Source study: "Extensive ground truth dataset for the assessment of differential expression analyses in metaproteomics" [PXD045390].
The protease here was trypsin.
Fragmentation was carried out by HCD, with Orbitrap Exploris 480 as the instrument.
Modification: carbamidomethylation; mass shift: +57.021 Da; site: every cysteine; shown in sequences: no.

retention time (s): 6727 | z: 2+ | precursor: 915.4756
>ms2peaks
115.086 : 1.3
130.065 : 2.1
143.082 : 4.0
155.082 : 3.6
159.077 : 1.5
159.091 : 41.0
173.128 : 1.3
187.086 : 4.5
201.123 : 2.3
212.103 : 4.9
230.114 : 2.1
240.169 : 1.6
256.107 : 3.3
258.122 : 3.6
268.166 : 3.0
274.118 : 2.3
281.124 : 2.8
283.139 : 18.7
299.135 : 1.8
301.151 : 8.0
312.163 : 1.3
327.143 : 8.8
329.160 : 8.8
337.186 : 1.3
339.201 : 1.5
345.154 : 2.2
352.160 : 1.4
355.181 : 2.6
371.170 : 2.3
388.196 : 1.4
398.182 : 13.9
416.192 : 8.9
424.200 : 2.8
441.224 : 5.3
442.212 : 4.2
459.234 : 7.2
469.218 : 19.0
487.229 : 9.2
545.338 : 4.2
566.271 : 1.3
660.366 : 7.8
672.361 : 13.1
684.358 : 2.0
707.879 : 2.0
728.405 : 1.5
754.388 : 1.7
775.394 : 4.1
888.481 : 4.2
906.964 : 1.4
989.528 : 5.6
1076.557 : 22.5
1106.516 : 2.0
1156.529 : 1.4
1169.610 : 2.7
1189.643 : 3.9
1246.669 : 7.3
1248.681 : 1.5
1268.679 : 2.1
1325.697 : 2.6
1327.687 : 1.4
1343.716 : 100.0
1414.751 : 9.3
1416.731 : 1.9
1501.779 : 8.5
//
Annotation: 115.086 a2 | 143.082 b2 | 155.082 PG internal | 159.077 SA internal | 159.091 Imm-W | 173.128 IS-CO internal | 201.123 IS internal | 256.107 WS-H2O internal | 258.122 AW internal | 268.166 PGI internal | 274.118 WS internal | 327.143 AWS-H2O internal | 329.160 b3 | 339.201 APGI internal | 345.154 AWS internal | 388.196 a4 | 398.182 b4-H2O | 416.192 b4 | 459.234 a5 | 469.218 b5-H2O | 487.229 b5 | 545.338 y5 | 566.271 b6-H2O | 660.366 y6 | 672.361 y13++ | 707.879 y14++ | 754.388 b8 | 775.394 y7 | 888.481 y8 | 906.964 parent-NH3++ | 989.528 y9 | 1076.557 y10 | 1189.643 y11 | 1246.669 y12 | 1325.697 y13-H2O | 1343.716 y13 | 1414.751 y14 | 1501.779 y15
Top candidate: AAWSAPGISTLDDRLTVG
Confidence in the match: almost certain
Modifications: none | Calculated monoisotopic mass: 1828.9319 Da | Precursor mass error: +2.6 ppm